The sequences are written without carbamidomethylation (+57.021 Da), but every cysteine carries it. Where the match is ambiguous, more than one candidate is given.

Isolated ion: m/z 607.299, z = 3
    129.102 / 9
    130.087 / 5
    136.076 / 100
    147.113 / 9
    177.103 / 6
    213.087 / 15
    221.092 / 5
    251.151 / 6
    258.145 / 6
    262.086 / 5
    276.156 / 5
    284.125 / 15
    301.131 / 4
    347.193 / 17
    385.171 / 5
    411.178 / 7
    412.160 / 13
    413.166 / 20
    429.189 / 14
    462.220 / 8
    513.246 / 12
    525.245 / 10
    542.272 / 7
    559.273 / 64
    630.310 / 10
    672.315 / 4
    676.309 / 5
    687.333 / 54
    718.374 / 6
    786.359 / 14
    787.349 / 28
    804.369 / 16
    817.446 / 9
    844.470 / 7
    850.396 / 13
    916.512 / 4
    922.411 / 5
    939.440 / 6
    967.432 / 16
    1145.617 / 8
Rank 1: TAPIYYYSQDLQTEK (weak)
Precursor neutral mass: 1818.875 Da
Fragment ions: 129.10 = y1-H2O, 130.09 = y1-NH3, 136.08 = Imm-Y, 147.11 = y1, 258.15 = y2-H2O, 276.16 = y2
Likely also present: QYHLFDYYGAPDAEK, charge 3, m/z 606.28; its peaks: 347.19 = y3, 429.19 = b3, 462.22 = y4, 542.27 = b4, 559.27 = y5, 630.31 = y6, 687.33 = y7, 804.37 = b6, 850.40 = y8, 967.43 = b7

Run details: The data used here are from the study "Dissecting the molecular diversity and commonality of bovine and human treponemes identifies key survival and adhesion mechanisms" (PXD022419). Sample conditions: organism: Treponema phagedenis; material: cell pellet. Digestion of the proteins employed trypsin. Acquisition was done on Q Exactive.